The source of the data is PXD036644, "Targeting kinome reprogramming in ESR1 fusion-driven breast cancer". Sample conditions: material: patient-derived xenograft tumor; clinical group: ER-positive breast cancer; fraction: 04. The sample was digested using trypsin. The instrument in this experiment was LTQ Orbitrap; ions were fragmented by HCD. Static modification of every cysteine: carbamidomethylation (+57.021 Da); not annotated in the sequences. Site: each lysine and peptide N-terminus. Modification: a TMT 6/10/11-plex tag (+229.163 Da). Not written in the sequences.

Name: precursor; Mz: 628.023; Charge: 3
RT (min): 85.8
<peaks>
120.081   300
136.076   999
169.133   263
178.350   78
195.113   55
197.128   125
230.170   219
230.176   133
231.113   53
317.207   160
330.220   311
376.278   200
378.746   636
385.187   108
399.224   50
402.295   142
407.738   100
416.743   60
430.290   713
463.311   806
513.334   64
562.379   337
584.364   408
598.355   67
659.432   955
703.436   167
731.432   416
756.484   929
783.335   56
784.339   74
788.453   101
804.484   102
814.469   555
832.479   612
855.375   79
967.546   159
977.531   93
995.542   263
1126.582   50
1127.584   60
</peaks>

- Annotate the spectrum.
  immonium F at 120.081, immonium Y at 136.076, int PV-CO at 169.133, int PP at 195.113, int PV at 197.128, tag ion at 230.170, b1 at 317.207, y4^2 at 330.220, y1 at 376.278, y5^2 at 378.746, a2 at 402.295, b2 at 430.290, y2 at 463.311, y3 at 562.379, b4 at 584.364, y4 at 659.432, a5 at 703.436, b5 at 731.432, y5 at 756.484, a6 at 804.484, b6-H2O at 814.469, b6 at 832.479, a7 at 967.546, b7-H2O at 977.531, b7 at 995.542, b8 at 1126.582, b8 iso1 at 1127.584

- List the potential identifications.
  SLPGFTYMPPVSK
Assignment confidence: 99%

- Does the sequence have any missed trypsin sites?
  Missed cleavages: none.

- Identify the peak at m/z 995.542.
  m/z 995.542 corresponds to b7, i.e. the first 7 residues (SLPGFTY), charge 1+.

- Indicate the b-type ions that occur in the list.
  b1, b2, b4, b5, b6, b7 and b8.